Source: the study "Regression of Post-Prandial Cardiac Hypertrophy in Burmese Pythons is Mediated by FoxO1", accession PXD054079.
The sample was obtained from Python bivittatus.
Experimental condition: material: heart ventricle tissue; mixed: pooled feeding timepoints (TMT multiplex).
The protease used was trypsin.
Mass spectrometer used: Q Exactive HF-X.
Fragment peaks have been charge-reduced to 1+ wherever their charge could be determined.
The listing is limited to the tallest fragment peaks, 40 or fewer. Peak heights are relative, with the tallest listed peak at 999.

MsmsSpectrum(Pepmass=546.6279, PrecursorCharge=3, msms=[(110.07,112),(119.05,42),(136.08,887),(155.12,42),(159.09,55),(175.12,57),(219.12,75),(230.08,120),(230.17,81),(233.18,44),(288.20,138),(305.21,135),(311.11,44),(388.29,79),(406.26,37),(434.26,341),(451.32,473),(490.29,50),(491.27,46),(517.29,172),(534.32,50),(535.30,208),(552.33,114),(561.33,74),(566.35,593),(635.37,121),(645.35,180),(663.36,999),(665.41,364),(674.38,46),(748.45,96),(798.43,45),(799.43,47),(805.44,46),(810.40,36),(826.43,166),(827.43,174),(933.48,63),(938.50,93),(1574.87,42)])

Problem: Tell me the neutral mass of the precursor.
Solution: Take the m/z, subtract 1.00728, multiply what remains by 3, and you get 1636.862 Da.

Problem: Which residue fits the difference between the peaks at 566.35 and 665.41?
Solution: Difference 99.06, in line with valine (V) (residue mass 99.07).

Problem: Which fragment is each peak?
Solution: y(1) (451.32); y(2) (566.35); y(3) (665.41); b(1) (434.26); b(2) (535.30); b(3) (663.36); b(4) (826.43); y(4)-CH4SO (748.45); b(2)-H2O (517.29); b(3)-H2O (645.35); a(1) (406.26); a(3) (635.37); a(4) (798.43); internal YM[Oxidation] (311.11); Imm-Y (136.08); cleaved tag (305.21); b(4) iso1 (827.43)

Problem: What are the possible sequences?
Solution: [TMTpro]-ETQYM[Oxidation]VDK[TMTpro]
Match confidence: 0.99

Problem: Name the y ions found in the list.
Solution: y1, y2 and y3.